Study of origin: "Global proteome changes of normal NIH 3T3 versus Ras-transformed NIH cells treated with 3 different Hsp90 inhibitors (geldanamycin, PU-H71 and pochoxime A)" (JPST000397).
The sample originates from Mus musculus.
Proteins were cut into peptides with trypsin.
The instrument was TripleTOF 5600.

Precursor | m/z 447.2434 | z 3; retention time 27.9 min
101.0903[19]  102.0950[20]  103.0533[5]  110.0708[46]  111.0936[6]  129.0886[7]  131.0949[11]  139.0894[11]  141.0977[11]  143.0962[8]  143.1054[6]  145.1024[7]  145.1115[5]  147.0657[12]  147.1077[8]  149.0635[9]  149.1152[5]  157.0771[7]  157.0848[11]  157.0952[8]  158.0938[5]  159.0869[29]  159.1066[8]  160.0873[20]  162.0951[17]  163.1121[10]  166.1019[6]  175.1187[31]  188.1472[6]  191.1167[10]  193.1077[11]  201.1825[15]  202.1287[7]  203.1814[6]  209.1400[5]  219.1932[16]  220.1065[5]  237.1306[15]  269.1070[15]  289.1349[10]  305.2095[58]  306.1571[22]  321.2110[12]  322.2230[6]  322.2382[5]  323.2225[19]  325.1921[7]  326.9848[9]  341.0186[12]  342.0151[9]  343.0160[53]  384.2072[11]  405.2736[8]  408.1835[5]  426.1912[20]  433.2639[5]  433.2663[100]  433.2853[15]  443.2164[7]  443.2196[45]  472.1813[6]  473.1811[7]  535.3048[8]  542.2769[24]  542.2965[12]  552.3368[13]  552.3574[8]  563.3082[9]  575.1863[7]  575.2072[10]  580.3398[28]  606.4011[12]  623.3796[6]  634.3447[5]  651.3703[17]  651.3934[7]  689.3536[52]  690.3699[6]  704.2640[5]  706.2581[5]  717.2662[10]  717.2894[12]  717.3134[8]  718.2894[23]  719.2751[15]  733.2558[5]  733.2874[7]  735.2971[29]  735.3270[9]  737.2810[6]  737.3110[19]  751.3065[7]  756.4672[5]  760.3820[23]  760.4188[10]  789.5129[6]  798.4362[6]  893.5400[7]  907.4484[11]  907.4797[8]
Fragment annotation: 175.1187 -> y1+, 306.1571 -> y2+, 443.2196 -> y3+, 542.2965 -> y4+, 689.3536 -> y5+, 760.3820 -> y6+, 907.4484 -> y7+, 433.2663 -> b1+, 580.3398 -> b2+, 651.3703 -> b3+, 798.4362 -> b4+, 158.0938 -> y1-NH3+, 289.1349 -> y2-NH3+, 426.1912 -> y3-NH3+, 563.3082 -> b2-NH3+, 634.3447 -> b3-NH3+, 405.2736 -> a1+, 552.3368 -> a2+, 623.3796 -> a3+, 110.0708 -> imm. H, 305.2095 -> cleaved tag
Matches: {"[+304.2054]-QFAFVHMR": "99%"}
Precursor mass error: -6.7 ppm
Intensity explained: 39%
Bond coverage: 7 of 7
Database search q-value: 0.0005
Measured neutral mass: 1338.708 Da